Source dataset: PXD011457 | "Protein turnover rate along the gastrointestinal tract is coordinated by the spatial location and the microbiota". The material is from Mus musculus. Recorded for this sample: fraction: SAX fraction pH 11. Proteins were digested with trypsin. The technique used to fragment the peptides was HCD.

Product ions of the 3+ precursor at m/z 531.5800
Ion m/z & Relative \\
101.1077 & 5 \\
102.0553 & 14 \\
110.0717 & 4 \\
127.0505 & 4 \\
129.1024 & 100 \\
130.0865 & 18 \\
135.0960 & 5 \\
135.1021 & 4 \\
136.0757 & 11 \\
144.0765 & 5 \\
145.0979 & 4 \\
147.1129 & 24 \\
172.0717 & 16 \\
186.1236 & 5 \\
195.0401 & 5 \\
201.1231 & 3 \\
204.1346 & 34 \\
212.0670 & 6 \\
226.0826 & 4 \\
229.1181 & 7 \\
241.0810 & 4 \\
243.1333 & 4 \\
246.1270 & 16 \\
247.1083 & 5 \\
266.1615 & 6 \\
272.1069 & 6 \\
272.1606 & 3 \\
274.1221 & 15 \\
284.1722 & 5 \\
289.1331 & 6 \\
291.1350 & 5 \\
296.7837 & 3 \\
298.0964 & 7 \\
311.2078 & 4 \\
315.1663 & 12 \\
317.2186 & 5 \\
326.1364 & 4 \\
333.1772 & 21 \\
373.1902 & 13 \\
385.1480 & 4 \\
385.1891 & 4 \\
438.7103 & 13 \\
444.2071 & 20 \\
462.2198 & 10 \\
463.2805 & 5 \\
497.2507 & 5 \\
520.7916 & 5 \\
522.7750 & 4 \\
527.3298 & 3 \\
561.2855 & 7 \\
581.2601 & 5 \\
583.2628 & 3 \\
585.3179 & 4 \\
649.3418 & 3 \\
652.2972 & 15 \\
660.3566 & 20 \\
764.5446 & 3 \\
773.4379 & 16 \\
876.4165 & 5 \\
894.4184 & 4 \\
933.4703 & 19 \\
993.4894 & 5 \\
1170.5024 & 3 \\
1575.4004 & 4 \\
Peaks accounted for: 147.1129 = y1, 284.1722 = y2, 444.2071 = y3, 581.2601 = y4, 291.1350 = y4++, 652.2972 = y5, 894.4184 = y7, 993.4894 = y8, 497.2507 = y8++, 172.0717 = b2, 129.1024 = y1-H2O, 130.0865 = y1-NH3, 266.1615 = y2-H2O, 876.4165 = y7-H2O, 438.7103 = y7-H2O++, 212.0670 = b3-NH3, 144.0765 = a2, 101.1077 = imm(K), 102.0553 = imm(E), 110.0717 = imm(H)
Peptide call: NGGNQEVEIAHC[Carbamidomethyl]HK
Confidence in the match: 0.99
Calculated monoisotopic mass: 1591.7161 Da
Error: +1.3 ppm
Share of listed intensity explained: 46%
Cleavages seen: 8 of 13
Protein's organism: Mus musculus
Precursor neutral mass: 1591.718 Da